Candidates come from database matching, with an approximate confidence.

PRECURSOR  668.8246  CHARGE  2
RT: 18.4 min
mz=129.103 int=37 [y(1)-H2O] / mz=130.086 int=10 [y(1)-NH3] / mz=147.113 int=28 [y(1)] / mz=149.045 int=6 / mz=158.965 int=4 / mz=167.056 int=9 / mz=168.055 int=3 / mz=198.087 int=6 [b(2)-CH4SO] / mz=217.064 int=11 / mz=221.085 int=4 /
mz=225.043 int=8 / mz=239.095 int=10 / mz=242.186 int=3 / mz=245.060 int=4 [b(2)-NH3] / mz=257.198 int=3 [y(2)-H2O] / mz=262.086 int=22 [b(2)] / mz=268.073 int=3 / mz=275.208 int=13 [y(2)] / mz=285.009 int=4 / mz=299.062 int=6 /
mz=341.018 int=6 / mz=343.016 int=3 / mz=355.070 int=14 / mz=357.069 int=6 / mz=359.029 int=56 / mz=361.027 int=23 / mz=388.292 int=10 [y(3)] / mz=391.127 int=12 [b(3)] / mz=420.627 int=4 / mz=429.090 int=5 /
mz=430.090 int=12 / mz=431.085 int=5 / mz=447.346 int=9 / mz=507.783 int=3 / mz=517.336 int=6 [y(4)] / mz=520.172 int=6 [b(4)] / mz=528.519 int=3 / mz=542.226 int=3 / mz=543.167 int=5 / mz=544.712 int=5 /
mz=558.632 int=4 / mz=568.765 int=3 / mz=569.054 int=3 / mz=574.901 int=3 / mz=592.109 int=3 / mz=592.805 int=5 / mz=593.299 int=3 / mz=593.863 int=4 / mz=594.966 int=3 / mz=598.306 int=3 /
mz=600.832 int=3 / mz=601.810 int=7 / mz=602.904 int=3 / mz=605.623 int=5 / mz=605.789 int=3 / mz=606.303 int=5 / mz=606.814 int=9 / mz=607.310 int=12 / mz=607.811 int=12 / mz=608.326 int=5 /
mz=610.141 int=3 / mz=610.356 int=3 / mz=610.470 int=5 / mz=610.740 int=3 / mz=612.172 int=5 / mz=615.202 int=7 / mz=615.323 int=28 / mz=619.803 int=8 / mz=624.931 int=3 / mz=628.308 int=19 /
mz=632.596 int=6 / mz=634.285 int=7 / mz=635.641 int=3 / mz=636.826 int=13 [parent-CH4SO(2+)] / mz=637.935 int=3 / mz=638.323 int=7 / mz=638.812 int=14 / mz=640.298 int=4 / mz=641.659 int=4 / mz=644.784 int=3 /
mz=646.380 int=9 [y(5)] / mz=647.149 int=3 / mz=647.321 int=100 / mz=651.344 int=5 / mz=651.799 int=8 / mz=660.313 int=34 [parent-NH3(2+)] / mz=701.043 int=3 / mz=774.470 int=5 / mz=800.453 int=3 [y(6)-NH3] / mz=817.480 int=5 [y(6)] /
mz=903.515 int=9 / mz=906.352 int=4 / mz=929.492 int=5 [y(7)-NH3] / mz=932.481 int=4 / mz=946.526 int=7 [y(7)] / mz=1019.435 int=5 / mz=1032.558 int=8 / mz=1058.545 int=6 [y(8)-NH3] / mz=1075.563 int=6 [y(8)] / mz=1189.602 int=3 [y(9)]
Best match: M[Oxidation]NEEK[Carbamyl]EELKK - good, 90%
Modifications: oxidation on M1 and carbamylation on K5 | Molecular formula: C54H93N15O22S | Calculated mass: 1335.6340 Da | Error: +0.5 ppm | Intensity explained: 29% | Bond coverage: 9 of 9 | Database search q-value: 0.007 | Protein match: TNFAIP3-interacting protein 1 (TNIP1, Q15025) | Residues whose order the peaks leave open: none

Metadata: Sample origin: Homo sapiens. Conditions of this sample: strain: HEK293T; material: cells; extract: GST-linear TUBE pulldown, in-gel tryptic digest. Proteolysis was carried out with trypsin. Mass spectrometer Q Exactive, fragmentation HCD.